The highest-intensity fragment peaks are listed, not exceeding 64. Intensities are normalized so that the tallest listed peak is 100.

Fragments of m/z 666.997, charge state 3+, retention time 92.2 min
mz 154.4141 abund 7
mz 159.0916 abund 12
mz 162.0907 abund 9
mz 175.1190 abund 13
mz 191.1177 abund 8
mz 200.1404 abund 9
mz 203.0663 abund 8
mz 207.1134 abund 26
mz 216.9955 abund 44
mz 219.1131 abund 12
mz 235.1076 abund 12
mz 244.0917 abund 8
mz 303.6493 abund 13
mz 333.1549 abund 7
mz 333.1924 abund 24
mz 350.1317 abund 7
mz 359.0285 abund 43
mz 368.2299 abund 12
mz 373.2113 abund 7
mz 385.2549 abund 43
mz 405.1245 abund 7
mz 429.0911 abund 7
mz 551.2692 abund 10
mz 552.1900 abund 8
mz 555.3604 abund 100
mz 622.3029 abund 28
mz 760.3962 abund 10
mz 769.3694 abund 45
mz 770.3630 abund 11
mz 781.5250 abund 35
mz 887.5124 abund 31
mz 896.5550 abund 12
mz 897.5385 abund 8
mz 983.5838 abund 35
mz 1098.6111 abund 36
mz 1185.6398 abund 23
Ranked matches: {"KQFENLNDQLFASMWK": 0.90}
Modified residues: none | Formula: C91H135N23O26S | Matched intensity: 18% | Bonds covered: 5 of 15 | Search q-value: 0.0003 | Protein: ABC transporter ATP-binding protein (IGS65_003580, A0AAX1K4F0) | Organism: Streptococcus mutans
Labelled peaks:
769.3694 y6
622.3029 y5
333.1924 y2
159.0916 Imm-W
551.2692 y4
760.3962 b6
Likely interfering peptide: FSDSDLIGLPIR, 2+, precursor 666.86. Ions: y1 175.1190, b2 235.1076, y3 385.2549, b5 552.1900, y5 555.3604, y7 781.5250, y8 896.5550, y9 983.5838, y10 1098.6111

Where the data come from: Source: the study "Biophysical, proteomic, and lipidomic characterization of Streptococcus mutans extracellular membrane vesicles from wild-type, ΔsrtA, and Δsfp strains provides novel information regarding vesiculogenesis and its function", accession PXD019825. Material from Streptococcus mutans serotype C was analysed. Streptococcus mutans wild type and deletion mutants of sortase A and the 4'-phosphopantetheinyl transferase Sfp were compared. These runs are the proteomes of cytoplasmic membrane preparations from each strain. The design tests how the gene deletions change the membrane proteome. Experimental condition: material: cytoplasmic membrane; medium: Terleckyj defined medium; genotype: sfp deletion. The digest was prepared with trypsin. Recorded on Q Exactive HF.